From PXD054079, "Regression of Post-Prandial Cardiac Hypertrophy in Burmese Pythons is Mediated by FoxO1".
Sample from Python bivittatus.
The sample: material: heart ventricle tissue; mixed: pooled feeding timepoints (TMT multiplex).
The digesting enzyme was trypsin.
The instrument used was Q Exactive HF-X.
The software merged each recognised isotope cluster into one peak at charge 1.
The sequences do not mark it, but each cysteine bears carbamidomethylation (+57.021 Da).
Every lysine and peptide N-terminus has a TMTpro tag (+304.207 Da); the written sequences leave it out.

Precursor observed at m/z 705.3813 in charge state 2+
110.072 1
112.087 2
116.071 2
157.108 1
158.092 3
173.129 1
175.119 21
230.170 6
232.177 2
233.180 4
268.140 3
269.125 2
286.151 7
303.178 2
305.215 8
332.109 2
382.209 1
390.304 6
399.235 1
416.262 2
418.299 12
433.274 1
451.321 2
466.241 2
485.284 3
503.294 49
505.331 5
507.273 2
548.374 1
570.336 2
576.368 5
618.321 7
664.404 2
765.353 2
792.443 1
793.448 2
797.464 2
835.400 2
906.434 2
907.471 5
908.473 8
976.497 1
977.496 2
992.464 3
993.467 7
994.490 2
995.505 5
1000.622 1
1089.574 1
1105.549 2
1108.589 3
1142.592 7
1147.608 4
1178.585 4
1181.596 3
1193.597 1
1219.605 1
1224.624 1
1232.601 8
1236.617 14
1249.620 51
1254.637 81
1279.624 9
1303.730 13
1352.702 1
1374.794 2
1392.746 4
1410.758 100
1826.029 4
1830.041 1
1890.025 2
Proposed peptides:
  LSASEDSLQR (0.99)
Monoisotopic mass: 1408.7483 Da
Precursor error: -0.2 ppm
Intensity explained: 28%
Bonds covered: 8 of 9
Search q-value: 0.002
Source protein: Early endosome antigen 1 (EEA1, A0A9F5MV58)
Order taken from the database: S4-E5
Peak identities: y(4) at 503.294, y(1) at 175.119, b(1) at 418.299, whole tag at 305.215, y(5) at 618.321, y(2)-NH3 at 286.151, a(1) at 390.304, b(3) at 576.368, b(6) at 907.471, b(2) at 505.331, y(1)-NH3 at 158.092, y(9) at 992.464, y(4)-H2O at 485.284, y(2) at 303.178, y(3) at 416.262, immonium R-NH3 at 112.087, int SED at 332.109, b(5) at 792.443, b(8)-H2O at 1089.574, y(3)-NH3 at 399.235, a(3) at 548.374, b(7)-H2O at 976.497, y(1)-H2O at 157.108